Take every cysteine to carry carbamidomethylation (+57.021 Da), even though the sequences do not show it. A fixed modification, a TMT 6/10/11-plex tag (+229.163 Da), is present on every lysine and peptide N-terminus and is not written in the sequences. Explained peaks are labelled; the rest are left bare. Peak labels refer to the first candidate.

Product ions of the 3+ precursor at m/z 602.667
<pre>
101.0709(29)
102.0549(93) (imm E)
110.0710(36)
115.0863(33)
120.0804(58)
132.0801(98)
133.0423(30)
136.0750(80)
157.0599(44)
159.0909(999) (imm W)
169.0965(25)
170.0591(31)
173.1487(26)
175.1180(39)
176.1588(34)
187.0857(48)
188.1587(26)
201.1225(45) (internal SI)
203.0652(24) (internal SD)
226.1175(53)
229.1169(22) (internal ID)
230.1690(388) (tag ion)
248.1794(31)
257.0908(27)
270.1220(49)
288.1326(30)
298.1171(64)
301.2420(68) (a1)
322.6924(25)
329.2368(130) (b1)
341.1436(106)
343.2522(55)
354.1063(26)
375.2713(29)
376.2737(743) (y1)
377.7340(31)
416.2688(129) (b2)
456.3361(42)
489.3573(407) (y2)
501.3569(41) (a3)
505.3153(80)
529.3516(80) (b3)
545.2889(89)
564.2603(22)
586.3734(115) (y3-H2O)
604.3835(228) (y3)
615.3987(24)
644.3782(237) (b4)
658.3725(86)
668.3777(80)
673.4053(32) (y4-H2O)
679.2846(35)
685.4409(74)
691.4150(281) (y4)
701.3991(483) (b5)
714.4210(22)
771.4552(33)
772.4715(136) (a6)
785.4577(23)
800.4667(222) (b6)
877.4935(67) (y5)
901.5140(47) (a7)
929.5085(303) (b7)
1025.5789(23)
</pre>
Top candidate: VSIDGVEWSDIK
How sure: very likely
Chemical formula: C76[13C]8H134N16[15N]2O25
Cleavages seen: 11 of 11
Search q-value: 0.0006
Protein's organism: Mus musculus

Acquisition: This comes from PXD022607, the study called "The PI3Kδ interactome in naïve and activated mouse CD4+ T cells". Source species: Mus musculus. Conditions of this sample: material: CD4+ T cell blasts; extract: streptavidin affinity purification; mixed: p110δ-AviTag vs control pull-down, unstimulated vs TCR-stimulated. The enzyme used for digestion was trypsin. Mass spectrometer: Q Exactive Plus. Fragmentation method: HCD.